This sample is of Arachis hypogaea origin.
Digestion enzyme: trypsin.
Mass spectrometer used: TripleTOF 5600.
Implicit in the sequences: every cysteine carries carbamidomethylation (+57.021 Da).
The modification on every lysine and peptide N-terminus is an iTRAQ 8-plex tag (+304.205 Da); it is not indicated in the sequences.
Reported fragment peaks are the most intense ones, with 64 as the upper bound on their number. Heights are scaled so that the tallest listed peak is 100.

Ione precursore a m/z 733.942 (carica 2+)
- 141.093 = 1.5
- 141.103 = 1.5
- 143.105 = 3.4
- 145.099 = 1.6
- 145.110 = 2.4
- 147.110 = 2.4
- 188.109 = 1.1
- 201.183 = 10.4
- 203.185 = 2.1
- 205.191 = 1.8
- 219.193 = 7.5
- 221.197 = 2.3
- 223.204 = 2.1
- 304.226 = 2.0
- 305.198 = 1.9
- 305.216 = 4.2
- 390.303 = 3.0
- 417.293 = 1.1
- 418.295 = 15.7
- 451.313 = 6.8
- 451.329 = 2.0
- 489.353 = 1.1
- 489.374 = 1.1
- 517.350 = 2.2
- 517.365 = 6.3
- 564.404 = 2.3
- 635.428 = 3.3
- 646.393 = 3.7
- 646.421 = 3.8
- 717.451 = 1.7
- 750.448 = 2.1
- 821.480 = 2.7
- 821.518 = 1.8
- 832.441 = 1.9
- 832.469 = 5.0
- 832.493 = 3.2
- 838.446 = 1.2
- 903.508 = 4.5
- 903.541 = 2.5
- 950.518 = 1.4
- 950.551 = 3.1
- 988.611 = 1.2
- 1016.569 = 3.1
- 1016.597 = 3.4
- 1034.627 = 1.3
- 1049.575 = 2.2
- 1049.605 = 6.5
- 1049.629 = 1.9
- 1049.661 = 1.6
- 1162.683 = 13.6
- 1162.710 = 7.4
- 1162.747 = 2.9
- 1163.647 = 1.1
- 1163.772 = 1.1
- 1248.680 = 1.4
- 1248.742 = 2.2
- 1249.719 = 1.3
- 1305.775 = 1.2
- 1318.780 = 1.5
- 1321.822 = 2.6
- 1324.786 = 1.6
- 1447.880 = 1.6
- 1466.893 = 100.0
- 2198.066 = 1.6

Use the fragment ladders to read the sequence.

A precursor at m/z 733.942 with charge 2+ means a neutral mass of 1465.869 Da.

y ions read from the C-terminal end; the starting point is water plus a proton (19.018):
y1 451.313: +432.295 = K(+304.21)
y2 564.404: +113.091 = L/I
y3 635.428: +71.024 = A
y? 950.551: +315.123 = perhaps E + W (order unknown)
y? 1049.605: +99.054 = V
The gap from the last y ion to the whole peptide (MH+) is 417.27, which corresponds to L/I with the terminal +304.21

b series, N-terminal residue first, counted from a proton (1.007):
b1 418.295: +417.288 = L/I with the terminal +304.21
b2 517.365: +99.070 = V
b4 717.451: +200.086 = perhaps A + E (order unknown)
b5 832.469: +115.018 = D
b6 903.508: +71.039 = A
b7 1016.597: +113.089 = L/I
Taking water and the last b ion from MH+ leaves 432.27 = K(+304.21)

The steps fix LV{200.086}DALK, where a mass stands for residues that they leave open. L is written for L/I.

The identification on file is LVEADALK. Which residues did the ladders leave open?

200.086: EA, 200.080 by calculation
Peptide mass: 1465.897 Da (calculated).

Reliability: 99%
Assigned peaks:
b1: 418.295
y1: 451.313
y7: 1049.605
b2: 517.365
b5: 832.469
b6: 903.508
b7: 1016.597
y3: 635.428
y6: 950.551
a1: 390.303
y2: 564.404
y5: 821.518
b4: 717.451
a2: 489.374